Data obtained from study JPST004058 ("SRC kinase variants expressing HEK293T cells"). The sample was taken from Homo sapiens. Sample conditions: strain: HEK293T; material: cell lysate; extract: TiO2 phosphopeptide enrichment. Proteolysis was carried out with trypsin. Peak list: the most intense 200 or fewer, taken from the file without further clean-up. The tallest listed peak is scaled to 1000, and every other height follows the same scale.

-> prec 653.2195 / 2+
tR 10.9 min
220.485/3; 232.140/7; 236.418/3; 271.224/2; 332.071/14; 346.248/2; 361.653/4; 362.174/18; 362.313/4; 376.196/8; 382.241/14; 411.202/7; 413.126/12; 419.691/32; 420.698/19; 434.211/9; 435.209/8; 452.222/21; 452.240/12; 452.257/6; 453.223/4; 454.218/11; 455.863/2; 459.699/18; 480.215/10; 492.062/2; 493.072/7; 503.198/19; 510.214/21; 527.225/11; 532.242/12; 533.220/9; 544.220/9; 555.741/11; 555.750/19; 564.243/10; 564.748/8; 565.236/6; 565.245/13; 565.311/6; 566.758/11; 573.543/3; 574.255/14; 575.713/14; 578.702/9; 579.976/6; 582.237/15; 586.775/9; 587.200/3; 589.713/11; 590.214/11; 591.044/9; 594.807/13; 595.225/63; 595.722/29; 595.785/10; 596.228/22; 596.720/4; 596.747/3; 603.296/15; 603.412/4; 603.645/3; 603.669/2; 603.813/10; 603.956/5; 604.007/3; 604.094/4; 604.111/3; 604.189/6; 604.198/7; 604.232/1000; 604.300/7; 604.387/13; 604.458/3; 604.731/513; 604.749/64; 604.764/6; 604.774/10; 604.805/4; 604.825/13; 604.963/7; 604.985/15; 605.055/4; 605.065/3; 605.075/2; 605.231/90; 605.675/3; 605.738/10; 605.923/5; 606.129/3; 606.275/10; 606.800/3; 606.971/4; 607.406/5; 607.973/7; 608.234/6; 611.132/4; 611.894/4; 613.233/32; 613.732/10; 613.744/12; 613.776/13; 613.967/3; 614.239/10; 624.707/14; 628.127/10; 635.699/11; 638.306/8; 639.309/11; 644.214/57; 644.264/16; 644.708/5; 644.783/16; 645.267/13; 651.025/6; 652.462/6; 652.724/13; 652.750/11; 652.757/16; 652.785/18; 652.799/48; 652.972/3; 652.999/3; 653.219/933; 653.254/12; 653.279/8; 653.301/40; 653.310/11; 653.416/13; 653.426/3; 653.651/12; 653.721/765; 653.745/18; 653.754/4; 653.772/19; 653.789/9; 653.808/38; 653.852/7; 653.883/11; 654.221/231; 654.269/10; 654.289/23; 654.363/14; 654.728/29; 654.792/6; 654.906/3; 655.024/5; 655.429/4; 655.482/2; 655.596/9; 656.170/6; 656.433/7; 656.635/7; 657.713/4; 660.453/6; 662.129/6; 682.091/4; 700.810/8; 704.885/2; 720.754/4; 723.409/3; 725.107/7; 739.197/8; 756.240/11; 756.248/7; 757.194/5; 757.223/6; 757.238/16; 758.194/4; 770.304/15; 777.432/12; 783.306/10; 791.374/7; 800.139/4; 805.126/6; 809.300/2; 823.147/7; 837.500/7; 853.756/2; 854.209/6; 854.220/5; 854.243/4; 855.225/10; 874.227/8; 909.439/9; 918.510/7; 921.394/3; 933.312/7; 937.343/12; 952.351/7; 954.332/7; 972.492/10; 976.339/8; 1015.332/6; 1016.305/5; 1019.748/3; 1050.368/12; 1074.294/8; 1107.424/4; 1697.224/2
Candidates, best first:
  GY(+79.97)S(+79.97)DRDGYGR, probability 99%
Modified residues: phosphorylation on Y2 and phosphorylation on S3
Formula: C47H70N16O24P2
Theoretical neutral mass: 1304.4224 Da
Precursor error: +1.6 ppm
Matched intensity: 22%
Cleavages seen: 6 of 9
Protein: RNA-binding motif protein, X chromosome (RBMX, P38159)
Order not shown by the fragments: R5-D6, G7-Y8, G9-R10
Identified fragments:
  604.232 p-H3PO4^2
  644.214 p-H2O^2
  419.691 y7^2
  452.222 y4
  503.198 y8^2
  362.174 y6^2
  624.707 y9^2
  575.713 y9-H3PO4^2
  756.240 b6-H3PO4
  434.211 y4-H2O
  1074.294 b8
  232.140 y2
  854.209 b6
  644.708 p-NH3^2
  453.223 y4 13C